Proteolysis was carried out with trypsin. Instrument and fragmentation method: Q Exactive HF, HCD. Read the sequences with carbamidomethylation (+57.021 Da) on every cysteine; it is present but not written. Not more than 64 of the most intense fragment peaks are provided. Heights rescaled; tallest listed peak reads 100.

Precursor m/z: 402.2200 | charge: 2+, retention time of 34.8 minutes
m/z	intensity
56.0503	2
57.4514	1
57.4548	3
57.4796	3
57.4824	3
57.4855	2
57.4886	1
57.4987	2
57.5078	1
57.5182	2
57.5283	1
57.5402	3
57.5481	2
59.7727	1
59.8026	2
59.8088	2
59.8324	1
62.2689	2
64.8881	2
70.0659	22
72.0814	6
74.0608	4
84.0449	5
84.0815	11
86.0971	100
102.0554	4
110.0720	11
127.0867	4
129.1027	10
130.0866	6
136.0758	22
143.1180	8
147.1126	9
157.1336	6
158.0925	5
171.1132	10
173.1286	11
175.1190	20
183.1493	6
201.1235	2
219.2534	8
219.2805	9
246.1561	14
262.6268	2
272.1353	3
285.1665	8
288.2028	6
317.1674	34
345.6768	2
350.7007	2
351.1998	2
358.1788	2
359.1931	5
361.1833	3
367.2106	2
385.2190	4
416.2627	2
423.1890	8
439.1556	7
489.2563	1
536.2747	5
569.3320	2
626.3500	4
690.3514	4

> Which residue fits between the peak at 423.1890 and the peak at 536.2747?
The residue mass of leucine or isoleucine (L/I) is 113.0841, which matches the gap of 113.0857.

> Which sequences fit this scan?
{"LGPIM[Oxidation]EK": "confident"}

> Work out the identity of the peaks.
70.07 -> Imm-P, 84.04 -> Imm-E-H2O, 84.08 -> Imm-K-NH3, 86.10 -> Imm-L/I, 102.06 -> Imm-E, 129.10 -> y1-H2O, 130.09 -> y1-NH3, 143.12 -> a2, 147.11 -> y1, 171.11 -> b2, 285.17 -> y5-CH4SO++, 317.17 -> y5++, 345.68 -> y6++, 358.18 -> int(PIM[Oxidation]), 359.19 -> y3-CH4SO, 423.19 -> y3, 536.27 -> y4, 569.33 -> y5-CH4SO, 626.35 -> y6-CH4SO, 690.35 -> y6

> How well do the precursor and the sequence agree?
From the calculated m/z, 402.2202, an error of -0.5 ppm follows.

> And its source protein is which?
Large ribosomal subunit protein mL54 (mRpL54, Q8T9B2), residues 44 to 50.

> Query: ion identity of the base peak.
That's Imm-L/I at m/z 86.0971, in other words the immonium ion of leucine or isoleucine.

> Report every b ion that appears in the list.
b2.